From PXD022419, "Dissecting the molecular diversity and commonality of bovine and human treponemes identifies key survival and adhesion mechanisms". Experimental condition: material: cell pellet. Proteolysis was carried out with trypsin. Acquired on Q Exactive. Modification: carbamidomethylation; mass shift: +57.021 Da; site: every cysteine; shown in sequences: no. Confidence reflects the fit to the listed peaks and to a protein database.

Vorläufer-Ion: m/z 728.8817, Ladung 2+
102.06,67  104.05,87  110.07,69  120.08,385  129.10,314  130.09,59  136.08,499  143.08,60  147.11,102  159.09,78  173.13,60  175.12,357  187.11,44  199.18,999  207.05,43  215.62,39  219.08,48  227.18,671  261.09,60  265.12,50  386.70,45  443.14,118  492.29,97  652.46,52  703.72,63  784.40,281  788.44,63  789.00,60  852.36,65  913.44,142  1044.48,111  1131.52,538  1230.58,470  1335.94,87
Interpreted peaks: y_1 +R at 175.12, y_4 +GFL at 492.29, y_6 +YE at 784.40, y_7 +E at 913.44, y_8 +M at 1044.48, y_9 +S at 1131.52, y_10 +V at 1230.58, b_2 +IL at 227.18, a_2 at 199.18, internal VS at 187.11, internal SM at 219.08, internal ME at 261.09, imm E at 102.06, imm M at 104.05, imm F at 120.08, imm Y at 136.08
Match: ILVSMEYEGFLR
Est. probability: 99%
Lower-ranked matches: none
Calculated mass: 1455.7432 Da
Precursor mass error: +3.9 ppm
Share of listed intensity explained: 77%
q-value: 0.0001